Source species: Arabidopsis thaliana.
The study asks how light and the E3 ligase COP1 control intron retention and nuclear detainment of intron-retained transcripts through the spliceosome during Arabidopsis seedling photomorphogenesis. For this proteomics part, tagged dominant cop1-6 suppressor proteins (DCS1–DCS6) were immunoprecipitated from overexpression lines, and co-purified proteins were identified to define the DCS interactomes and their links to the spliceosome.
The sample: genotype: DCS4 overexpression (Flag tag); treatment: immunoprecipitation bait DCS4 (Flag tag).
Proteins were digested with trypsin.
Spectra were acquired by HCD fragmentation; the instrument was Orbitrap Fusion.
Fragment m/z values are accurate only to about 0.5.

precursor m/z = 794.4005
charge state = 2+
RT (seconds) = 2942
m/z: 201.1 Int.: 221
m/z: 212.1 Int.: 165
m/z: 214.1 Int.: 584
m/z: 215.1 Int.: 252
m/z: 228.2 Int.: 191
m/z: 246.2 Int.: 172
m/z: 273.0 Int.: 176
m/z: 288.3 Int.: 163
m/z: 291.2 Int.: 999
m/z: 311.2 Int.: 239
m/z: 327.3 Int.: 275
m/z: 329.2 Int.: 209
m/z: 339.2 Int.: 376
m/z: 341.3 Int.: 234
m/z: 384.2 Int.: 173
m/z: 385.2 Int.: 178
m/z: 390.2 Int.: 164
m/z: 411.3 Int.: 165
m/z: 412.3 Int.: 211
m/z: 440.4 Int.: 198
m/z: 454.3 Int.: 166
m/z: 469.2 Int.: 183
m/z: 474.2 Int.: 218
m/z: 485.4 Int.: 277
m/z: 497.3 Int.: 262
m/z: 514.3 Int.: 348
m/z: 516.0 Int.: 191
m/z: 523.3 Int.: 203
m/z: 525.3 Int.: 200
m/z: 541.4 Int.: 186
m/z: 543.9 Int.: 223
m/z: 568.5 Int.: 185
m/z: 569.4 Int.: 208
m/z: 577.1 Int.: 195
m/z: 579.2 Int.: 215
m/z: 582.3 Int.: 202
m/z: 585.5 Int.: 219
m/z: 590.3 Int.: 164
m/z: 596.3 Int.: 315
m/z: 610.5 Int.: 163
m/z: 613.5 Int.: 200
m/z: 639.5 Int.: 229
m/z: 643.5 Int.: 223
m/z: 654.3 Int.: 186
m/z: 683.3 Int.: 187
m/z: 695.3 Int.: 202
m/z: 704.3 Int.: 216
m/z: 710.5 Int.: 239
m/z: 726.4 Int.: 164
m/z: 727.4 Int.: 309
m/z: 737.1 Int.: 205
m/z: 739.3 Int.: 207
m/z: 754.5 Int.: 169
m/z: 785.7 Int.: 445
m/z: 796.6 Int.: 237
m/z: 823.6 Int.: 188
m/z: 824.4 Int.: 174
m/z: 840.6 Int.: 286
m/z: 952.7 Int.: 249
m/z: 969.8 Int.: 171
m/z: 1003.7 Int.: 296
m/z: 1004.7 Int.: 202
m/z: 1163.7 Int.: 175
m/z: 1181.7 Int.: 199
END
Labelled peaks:
mz,ion
214.1,b2
291.2,y3
327.3,b3
390.2,y4
411.3,b4-NH3
514.3,a5
525.3,b5-NH3
596.3,b6-NH3
613.5,b6
710.5,b7-NH3
727.4,b7
785.7,parent-H2O(2+)
840.6,b8
1181.7,b12-NH3
Candidate: VNLTNANLEGATVTGN, firm, 99%
Calculated mass: 1586.7900 Da
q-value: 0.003
Precursor neutral mass: 1586.786 Da
Peptide ends: one end was not made by the enzyme
Residues the ladder does not order: V1-N2, T4-A6, E9-T12, T14-N16